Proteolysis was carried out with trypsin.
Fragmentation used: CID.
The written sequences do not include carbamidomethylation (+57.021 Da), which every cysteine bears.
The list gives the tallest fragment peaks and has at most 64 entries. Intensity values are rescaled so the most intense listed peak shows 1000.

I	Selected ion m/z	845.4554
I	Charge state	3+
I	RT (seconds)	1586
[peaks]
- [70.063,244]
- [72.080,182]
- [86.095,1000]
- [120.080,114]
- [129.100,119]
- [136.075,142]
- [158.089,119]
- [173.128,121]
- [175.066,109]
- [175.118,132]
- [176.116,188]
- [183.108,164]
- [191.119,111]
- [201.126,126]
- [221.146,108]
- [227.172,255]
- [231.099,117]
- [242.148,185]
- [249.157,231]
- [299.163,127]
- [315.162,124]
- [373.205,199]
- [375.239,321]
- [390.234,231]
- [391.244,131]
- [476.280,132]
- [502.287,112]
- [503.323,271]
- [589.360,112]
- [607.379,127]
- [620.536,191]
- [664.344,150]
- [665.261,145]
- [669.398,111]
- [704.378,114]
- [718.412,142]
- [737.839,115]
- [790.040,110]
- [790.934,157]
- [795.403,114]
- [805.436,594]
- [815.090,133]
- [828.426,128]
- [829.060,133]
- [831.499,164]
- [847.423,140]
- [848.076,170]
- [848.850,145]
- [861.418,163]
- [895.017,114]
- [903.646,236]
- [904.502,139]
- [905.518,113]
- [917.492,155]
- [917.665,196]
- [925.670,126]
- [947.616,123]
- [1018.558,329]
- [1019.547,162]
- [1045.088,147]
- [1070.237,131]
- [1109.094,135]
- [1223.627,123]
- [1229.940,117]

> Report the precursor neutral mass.
Result 2533.344 Da; calc: (m/z − 1.00728) × 3.

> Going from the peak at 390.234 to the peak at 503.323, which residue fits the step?
The spacing comes out at 113.089. That corresponds to leucine or isoleucine (L/I), residue mass 113.084.

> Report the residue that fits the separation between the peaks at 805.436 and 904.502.
Observed difference: 99.066. Matching residue: valine (V). Residue mass: 99.068.

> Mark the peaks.
* 86.095 = immonium L/I
* 805.436 = y7
* 1018.558 = y9
* 375.239 = y3
* 503.323 = b4
* 227.172 = b2
* 390.234 = b3
* 72.080 = immonium V
* 831.499 = b7
* 136.075 = immonium Y
* 718.412 = b6
* 904.502 = y8
* 476.280 = y4
* 175.118 = y1
* 315.162 = internal-SLN
* 589.360 = y5

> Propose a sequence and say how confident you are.
IIYLSQLLQEDSLNVTDLTSLR
Probability correct: 99%

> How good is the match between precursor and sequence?
The error is -7.7 ppm relative to the theoretical m/z of 845.4619.

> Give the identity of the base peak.
For m/z 86.095, the assignment is immonium L/I: the immonium ion of leucine or isoleucine.

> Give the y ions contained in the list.
y1, y3, y4, y5, y7, y8 and y9.

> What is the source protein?
Proteasome activator complex subunit 2 (PSME2, Q863Z0), residues 40 to 61 (shared; other genes: 13).